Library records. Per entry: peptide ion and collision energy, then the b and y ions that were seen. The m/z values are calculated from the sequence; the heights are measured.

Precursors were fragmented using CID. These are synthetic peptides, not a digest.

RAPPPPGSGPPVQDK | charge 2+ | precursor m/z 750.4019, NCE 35
228.146[19] <b2>
262.140[13] <y2>
325.198[9] <b3>
337.193[4] <b7^2>
390.198[13] <y3>
409.219[4] <b9^2>
422.251[26] <b4>
457.746[15] <b10^2>
489.267[2] <y4>
491.254[4] <y10^2>
506.272[13] <b11^2>
519.304[13] <b5>
539.780[4] <y11^2>
555.806[19] <b12^2>
586.320[17] <y5>
588.306[6] <y12^2>
616.357[6] <b6>
619.836[23] <b13^2>
636.833[19] <y13^2>
672.351[9] <y14^2>
673.378[21] <b7>
677.349[42] <b14^2>
683.372[51] <y6>
740.394[53] <y7>
760.410[28] <b8>
817.432[96] <b9>
827.426[15] <y8>
884.447[8] <y9>
914.484[19] <b10>
981.500[28] <y10>
1011.537[8] <b11>
1078.553[32] <y11>
1110.605[100] <b12>
1175.605[30] <y12>
1238.664[55] <b13>
1272.658[96] <y13>
1343.695[8] <y14>
1353.691[55] <b14>

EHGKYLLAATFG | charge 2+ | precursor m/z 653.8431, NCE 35
223.108[26] <y2>
267.109[10] <b2>
324.155[32] <y3>
364.690[25] <b6^2>
395.193[25] <y4>
421.232[3] <b7^2>
452.225[4] <b4>
456.751[7] <b8^2>
466.230[32] <y5>
492.269[13] <b9^2>
520.792[14] <y10^2>
542.793[54] <b10^2>
579.314[29] <y6>
589.322[23] <y11^2>
615.289[9] <b5>
616.327[100] <b11^2>
692.398[4] <y7>
728.373[12] <b6>
841.457[20] <b7>
855.461[4] <y8>
912.494[25] <b8>
983.531[33] <b9>
1040.578[32] <y10>
1084.579[13] <b10>

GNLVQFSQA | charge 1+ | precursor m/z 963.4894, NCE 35
285.156[2] <b3>
384.224[5] <b4>
452.214[5] <y4>
512.283[9] <b5>
580.273[38] <y5>
659.351[51] <b6>
679.341[8] <y6>
746.383[35] <b7>
792.425[6] <y7>
874.442[100] <b8>
906.468[1] <y8>

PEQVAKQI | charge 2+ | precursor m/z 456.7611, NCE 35
132.102[2] <y1>
227.103[52] <b2>
260.160[29] <y2>
327.184[6] <b6^2>
343.713[4] <y6^2>
355.161[67] <b3>
388.255[26] <y3>
391.214[89] <b7^2>
408.235[4] <y7^2>
525.267[57] <b5>
558.361[35] <y5>
653.362[100] <b6>
686.420[57] <y6>
781.420[25] <b7>
815.462[11] <y7>

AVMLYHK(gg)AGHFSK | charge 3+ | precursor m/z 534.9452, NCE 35
171.113[5] <b2>
302.153[4] <b3>
381.213[1] <y3>
415.237[2] <b4>
444.738[2] <y7^2>
513.267[6] <y8^2>
514.771[3] <b8^2>
518.272[1] <y4>
575.294[3] <y5>
594.799[18] <y9^2>
646.331[1] <y6>
651.341[25] <y10^2>
716.861[100] <y11^2>
728.861[2] <b12^2>
766.396[3] <y12^2>

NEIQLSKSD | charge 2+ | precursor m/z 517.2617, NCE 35
218.606[7] <y4^2>
221.077[48] <y2>
244.093[64] <b2>
339.177[2] <y6^2>
349.172[36] <y3>
357.177[80] <b3>
395.719[9] <y7^2>
407.227[16] <b7^2>
436.204[66] <y4>
450.743[41] <b8^2>
460.240[16] <y8^2>
485.235[55] <b4>
549.288[52] <y5>
598.320[41] <b5>
677.346[100] <y6>
685.352[52] <b6>
790.430[80] <y7>
813.446[73] <b7>
900.479[18] <b8>